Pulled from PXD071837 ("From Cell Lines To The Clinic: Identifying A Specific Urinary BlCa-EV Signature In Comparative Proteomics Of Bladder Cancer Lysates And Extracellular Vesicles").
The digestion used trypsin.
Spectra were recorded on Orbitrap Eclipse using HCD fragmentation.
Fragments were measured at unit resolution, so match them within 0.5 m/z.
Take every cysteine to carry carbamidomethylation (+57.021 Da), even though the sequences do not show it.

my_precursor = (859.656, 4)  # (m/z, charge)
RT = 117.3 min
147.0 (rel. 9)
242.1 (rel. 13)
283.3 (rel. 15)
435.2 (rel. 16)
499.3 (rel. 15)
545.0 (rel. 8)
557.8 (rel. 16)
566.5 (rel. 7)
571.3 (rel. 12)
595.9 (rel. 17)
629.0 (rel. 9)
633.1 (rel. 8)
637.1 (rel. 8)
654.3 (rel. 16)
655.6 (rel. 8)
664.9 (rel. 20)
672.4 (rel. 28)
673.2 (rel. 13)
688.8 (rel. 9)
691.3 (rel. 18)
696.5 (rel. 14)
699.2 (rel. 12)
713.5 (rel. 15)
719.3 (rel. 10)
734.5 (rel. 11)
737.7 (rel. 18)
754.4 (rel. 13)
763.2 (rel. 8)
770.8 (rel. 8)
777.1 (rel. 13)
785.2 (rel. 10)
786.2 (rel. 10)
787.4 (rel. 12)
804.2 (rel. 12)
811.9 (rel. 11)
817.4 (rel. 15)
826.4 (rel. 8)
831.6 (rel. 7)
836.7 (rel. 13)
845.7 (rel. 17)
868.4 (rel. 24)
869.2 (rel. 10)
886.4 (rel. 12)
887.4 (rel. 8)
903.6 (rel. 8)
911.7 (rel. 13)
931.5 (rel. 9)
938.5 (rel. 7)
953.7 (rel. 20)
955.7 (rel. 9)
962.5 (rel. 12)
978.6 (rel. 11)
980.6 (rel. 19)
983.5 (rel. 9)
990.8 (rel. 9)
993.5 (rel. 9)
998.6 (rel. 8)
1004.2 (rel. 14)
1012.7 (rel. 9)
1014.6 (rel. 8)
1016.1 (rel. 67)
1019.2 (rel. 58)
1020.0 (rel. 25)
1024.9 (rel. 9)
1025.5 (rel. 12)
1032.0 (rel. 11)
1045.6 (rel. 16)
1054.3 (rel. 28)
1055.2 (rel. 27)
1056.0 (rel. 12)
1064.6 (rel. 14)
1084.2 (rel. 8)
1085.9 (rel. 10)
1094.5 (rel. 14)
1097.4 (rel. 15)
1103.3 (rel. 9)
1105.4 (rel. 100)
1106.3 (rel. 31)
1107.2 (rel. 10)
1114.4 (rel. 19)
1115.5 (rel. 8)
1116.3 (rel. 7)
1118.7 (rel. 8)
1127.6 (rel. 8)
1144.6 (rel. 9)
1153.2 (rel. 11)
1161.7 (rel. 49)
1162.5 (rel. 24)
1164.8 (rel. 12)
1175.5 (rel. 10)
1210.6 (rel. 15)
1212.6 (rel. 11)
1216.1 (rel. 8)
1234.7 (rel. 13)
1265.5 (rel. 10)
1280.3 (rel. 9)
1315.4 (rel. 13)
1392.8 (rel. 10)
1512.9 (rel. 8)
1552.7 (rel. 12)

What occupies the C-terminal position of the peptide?
Lysine, K.

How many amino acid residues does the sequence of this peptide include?
Peptide length = 30 residues.

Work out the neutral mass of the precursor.
That works out to 3434.595 Da: (m/z − 1.00728) × 4.

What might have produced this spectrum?
PANMEELTEVITAAEFHPHQCNVFVYSSSK (99%)

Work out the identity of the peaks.
y1 (147.0); b3 (283.3); y5 (571.3); y10(2+) (595.9); b6-18 (654.3); b6 (672.4); y13(2+) (777.1); b7 (785.2); y7 (817.4); b8-18 (868.4); b8-18+i (869.2); b8 (886.4); b8+i (887.4); y16(2+) (983.5); b18(2+) (990.8); y17(2+) (1019.2); b10-17 or b29(3+) (1097.4); y19(2+) (1105.4); y20(2+) (1161.7); y13 (1552.7)

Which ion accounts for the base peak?
Assignment for m/z 1105.4: y19(2+), i.e. the last 19 residues (TAAEFHPHQCNVFVYSSSK), charge 2+.